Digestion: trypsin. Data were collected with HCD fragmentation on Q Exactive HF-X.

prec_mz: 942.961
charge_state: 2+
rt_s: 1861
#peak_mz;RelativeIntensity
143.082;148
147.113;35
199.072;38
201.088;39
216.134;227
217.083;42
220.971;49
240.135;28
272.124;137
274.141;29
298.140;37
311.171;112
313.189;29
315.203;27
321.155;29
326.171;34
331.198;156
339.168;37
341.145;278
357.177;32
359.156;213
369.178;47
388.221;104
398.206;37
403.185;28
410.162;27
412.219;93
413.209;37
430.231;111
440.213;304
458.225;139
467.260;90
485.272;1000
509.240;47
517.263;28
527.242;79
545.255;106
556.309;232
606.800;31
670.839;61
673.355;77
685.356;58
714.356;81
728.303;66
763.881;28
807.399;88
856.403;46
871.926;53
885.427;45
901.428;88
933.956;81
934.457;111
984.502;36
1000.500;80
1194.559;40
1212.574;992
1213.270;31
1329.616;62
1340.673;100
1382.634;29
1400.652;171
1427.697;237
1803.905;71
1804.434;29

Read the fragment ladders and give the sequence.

The precursor sits at m/z 942.961 with charge 2+, so the neutral mass is 1883.907 Da.

y series from the C-terminal end, starting value H2O + H+ (19.018):
y1 147.113: +128.095 = K
y3 331.198: +184.085 = a gap, perhaps P + S
y4 388.221: +57.023 = G
y5 485.272: +97.051 = P
y6 556.309: +71.037 = A
y7 685.356: +129.047 = E
y9 901.428: +216.072 = a gap, perhaps D + T, or E + S
y10 1000.500: +99.072 = V
y12 1212.574: +212.074 = a gap, perhaps D + P
y13 1340.673: +128.099 = K
y14 1427.697: +87.024 = S
Taking the last y ion from MH+ leaves 457.22 = a stretch that the mass alone does not identify

b ladder as read from the N-terminus, with a proton (1.007) as the base:
b2 143.082: +142.075 = tentatively A + A
b3 272.124: +129.042 = E
b4 359.156: +87.032 = S
b5 458.225: +99.069 = V
b6 545.255: +87.030 = S
b7 673.355: +128.100 = K
b9 885.427: +212.072 = a gap, perhaps D + P
b10 984.502: +99.075 = V
b? 1329.616: +345.114 = a stretch that the mass alone does not identify
b? 1400.652: +71.036 = A

These steps get as far as [142.075 Da]ESVSK[212.072 Da]V[216.072 Da]EAPG[184.085 Da]K, leaving the gaps open.

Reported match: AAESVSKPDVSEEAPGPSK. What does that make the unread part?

142.075 Da is AA, whose residues add up to 142.074.
212.072 Da is PD, whose residues add up to 212.080.
216.072 Da is SE, whose residues add up to 216.075.
184.085 Da is PS, whose residues add up to 184.085.
The whole peptide comes to 1883.911 Da, against 1883.907 measured.

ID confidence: firm
Annotated peaks:
| m/z | ion |
|---|---|
| 143.082 | b2 |
| 147.113 | y1 |
| 199.072 | internal ES-H2O |
| 201.088 | internal AE |
| 216.134 | y2-H2O |
| 217.083 | internal ES |
| 272.124 | b3 |
| 274.141 | internal SVS |
| 298.140 | internal EAP |
| 313.189 | y3-H2O |
| 315.203 | internal VSK |
| 331.198 | y3 |
| 339.168 | internal PGPS |
| 341.145 | b4-H2O |
| 359.156 | b4 |
| 388.221 | y4 |
| 403.185 | internal ESVS |
| 430.231 | a5 |
| 440.213 | b5-H2O |
| 458.225 | b5 |
| 467.260 | y5-H2O |
| 485.272 | y5 |
| 517.263 | a6 |
| 527.242 | b6-H2O |
| 545.255 | b6 |
| 556.309 | y6 |
| 606.800 | y12^2+ |
| 670.839 | y13^2+ |
| 673.355 | b7 |
| 685.356 | y7 |
| 714.356 | y14^2+ |
| 763.881 | y15^2+ |
| 807.399 | y16^2+ |
| 871.926 | y17^2+ |
| 885.427 | b9 |
| 901.428 | y9 |
| 933.956 | parent-H2O^2+ |
| 934.457 | parent-NH3^2+ |
| 984.502 | b10 |
| 1000.500 | y10 |
| 1194.559 | y12-H2O |
| 1212.574 | y12 |
| 1329.616 | b13 |
| 1340.673 | y13 |
| 1382.634 | b14-H2O |
| 1400.652 | b14 |
| 1427.697 | y14 |